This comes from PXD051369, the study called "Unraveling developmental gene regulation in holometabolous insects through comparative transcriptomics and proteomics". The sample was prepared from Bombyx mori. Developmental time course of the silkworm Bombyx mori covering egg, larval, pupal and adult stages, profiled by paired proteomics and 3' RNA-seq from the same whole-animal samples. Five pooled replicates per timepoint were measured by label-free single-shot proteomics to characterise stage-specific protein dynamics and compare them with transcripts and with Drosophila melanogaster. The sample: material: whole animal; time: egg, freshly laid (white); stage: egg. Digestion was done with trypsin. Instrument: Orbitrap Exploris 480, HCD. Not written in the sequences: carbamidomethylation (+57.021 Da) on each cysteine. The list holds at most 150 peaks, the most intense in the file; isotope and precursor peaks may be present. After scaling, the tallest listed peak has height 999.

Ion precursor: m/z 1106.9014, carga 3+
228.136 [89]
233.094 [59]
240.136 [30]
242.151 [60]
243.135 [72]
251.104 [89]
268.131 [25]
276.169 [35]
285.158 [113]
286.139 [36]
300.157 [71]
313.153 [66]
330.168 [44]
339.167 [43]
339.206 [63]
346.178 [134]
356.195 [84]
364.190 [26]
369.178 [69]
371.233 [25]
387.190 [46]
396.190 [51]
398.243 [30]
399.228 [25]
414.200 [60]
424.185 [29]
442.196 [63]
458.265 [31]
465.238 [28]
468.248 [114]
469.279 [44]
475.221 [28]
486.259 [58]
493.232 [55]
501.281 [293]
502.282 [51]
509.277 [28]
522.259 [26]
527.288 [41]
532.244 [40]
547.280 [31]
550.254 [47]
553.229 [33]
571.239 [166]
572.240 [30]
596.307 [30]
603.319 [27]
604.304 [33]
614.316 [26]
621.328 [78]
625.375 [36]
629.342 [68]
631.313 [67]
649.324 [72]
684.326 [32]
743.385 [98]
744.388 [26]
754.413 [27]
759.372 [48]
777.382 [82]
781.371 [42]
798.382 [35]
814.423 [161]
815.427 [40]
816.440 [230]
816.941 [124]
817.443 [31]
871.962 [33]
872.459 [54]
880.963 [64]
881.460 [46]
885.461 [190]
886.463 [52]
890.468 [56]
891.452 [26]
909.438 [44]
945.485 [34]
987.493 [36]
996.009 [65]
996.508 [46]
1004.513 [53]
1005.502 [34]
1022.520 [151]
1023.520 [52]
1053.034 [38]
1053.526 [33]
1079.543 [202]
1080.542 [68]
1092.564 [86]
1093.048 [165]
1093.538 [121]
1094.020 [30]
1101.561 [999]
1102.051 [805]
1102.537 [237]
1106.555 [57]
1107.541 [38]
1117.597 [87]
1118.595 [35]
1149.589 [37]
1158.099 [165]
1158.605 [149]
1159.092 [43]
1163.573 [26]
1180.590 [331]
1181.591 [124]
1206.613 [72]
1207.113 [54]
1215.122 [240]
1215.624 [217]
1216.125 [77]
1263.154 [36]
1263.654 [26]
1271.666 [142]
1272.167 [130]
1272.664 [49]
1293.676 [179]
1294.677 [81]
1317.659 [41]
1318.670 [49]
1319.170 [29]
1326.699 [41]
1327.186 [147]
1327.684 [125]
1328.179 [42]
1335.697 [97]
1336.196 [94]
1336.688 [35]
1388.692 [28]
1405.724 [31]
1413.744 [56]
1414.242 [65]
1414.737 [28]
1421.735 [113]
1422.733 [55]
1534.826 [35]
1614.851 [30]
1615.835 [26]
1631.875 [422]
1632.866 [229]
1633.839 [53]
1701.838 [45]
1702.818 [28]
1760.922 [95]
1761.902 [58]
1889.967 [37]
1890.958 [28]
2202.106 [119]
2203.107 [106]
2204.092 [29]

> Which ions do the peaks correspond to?
y2 = 276.169 | y4 = 501.281 | y5 = 629.342 | y6 = 743.385 | y7 = 814.423 | y8 = 885.461 | y9 = 1022.520 | y10 = 1079.543 | y11 = 1180.590 | y12 = 1293.676 | y13 = 1421.735 | y14 = 1534.826 | y15 = 1631.875 | y15^2+ = 816.440 | y16 = 1760.922 | y16^2+ = 880.963 | y17 = 1889.967 | y17^2+ = 945.485 | y18^2+ = 996.009 | y19^2+ = 1053.034 | y20 = 2202.106 | y20^2+ = 1101.561 | y21^2+ = 1158.099 | y22^2+ = 1215.122 | y23^2+ = 1271.666 | y24^2+ = 1335.697 | y26^2+ = 1413.744 | b2 = 251.104 | b3 = 364.190 | b4 = 493.232 | b5 = 550.254 | b6 = 649.324 | b7 = 777.382 | b8 = 890.468 | b9 = 1004.513 | b10 = 1117.597 | y9-NH3 = 1005.502 | y11-NH3 = 1163.573 | y15-NH3 = 1614.851 | y16-H2O^2+ = 871.962 | y20-NH3^2+ = 1093.048 | y21-NH3^2+ = 1149.589 | y22-NH3^2+ = 1206.613 | y23-NH3^2+ = 1263.154 | y24-H2O^2+ = 1326.699 | y24-NH3^2+ = 1327.186 | b2-H2O = 233.094 | b3-H2O = 346.178 | b4-H2O = 475.221 | b5-H2O = 532.244 | b6-H2O = 631.313 | b7-H2O = 759.372 | b8-H2O = 872.459 | b9-NH3 = 987.493 | a4 = 465.238 | a5 = 522.259 | a6 = 621.328 | int VQ = 228.136 | int QI = 242.151 | int LE = 243.135 | int GVQ = 285.158 | int LEG = 300.157 | int PNT = 313.153 | int SLE = 330.168 | int PLQ = 339.206 | int QIN = 356.195 | int SLEG = 387.190 | int GVQI = 398.243 | int LEGV = 399.228 | int EGVQ = 414.200 | int PNTE = 442.196 | int EPLQ = 468.248 | int QINL = 469.279 | int PNTEE = 571.239 | y4 iso1 = 502.282 | int PNTEE iso1 = 572.240 | y6 iso1 = 744.388 | y7 iso1 = 815.427 | y15^2+ iso1 = 816.941 | y15^2+ iso2 = 817.443 | y16^2+ iso1 = 881.460 | y8 iso1 = 886.463 | y18^2+ iso1 = 996.508 | y9 iso1 = 1023.520 | y10 iso1 = 1080.542 | b10 iso1 = 1118.595 | y21^2+ iso1 = 1158.605 | y11 iso1 = 1181.591 | y22-NH3^2+ iso1 = 1207.113 | y22^2+ iso1 = 1215.624 | y22^2+ iso2 = 1216.125 | y23-NH3^2+ iso1 = 1263.654 | y23^2+ iso1 = 1272.167 | y23^2+ iso2 = 1272.664 | y12 iso1 = 1294.677 | y24-NH3^2+ iso1 = 1327.684 | y24-NH3^2+ iso2 = 1328.179 | y24^2+ iso1 = 1336.196 | y24^2+ iso2 = 1336.688 | y26^2+ iso1 = 1414.242 | y26^2+ iso2 = 1414.737 | y13 iso1 = 1422.733 | y15 iso1 = 1632.866 | y17 iso1 = 1890.958 | y20 iso1 = 2203.107 | y20 iso2 = 2204.092

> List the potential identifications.
YSLEGVQINLPNTEEPLQITGHAANQPQTR
Conf.: almost certain, 99%

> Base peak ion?
The peak at m/z 1101.561 belongs to y20^2+, i.e. the last 20 residues (PNTEEPLQITGHAANQPQTR), charge 2+.

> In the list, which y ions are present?
y2, y4, y5, y6, y7, y8, y9, y10, y11, y12, y13, y14, y15, y16, y17, y18, y19, y20, y21, y22, y23, y24 and y26.